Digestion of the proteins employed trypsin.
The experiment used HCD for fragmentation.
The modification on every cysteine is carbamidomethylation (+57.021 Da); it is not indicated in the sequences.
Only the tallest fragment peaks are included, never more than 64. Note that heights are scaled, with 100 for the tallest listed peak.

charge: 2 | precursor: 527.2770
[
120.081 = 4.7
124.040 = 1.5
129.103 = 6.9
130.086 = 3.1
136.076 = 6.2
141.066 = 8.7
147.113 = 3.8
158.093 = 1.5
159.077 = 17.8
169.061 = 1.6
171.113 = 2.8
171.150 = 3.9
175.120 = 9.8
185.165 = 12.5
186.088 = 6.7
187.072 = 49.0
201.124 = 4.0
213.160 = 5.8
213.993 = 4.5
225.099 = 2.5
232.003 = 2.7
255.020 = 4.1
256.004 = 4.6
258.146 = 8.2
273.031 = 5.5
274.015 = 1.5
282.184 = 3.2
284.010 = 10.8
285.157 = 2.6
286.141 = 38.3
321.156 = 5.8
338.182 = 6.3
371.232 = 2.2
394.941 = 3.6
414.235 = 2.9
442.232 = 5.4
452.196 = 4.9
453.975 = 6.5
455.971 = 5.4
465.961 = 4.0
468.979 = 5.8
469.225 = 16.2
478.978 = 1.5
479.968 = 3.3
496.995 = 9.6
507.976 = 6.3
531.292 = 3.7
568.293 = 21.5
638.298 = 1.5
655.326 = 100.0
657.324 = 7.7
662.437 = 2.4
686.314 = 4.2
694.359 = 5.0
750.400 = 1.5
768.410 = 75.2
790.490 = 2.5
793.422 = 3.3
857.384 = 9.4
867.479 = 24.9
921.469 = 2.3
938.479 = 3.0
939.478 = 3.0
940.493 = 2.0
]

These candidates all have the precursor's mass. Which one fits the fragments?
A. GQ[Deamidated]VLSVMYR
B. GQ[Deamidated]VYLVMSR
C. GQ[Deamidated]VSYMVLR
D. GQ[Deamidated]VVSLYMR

The answer is A. For the b and y ions, the match counts are 9 for A, 5 for B, 5 for C and 6 for D.

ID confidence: confident, 99%
Assignments: Y immonium (136.076); y1-NH3 (158.093); a2 (159.077); b2-H2O (169.061); y1 (175.120); int(VL-CO) (185.165); b2 (187.072); int(LS) (201.124); int(VL) (213.160); a3 (258.146); b3 (286.141); y2-NH3 (321.156); y2 (338.182); y3-NH3 (452.196); y3 (469.225); y4 (568.293); y5-NH3 (638.298); y5 (655.326); y6-H2O (750.400); y6 (768.410); y7 (867.479)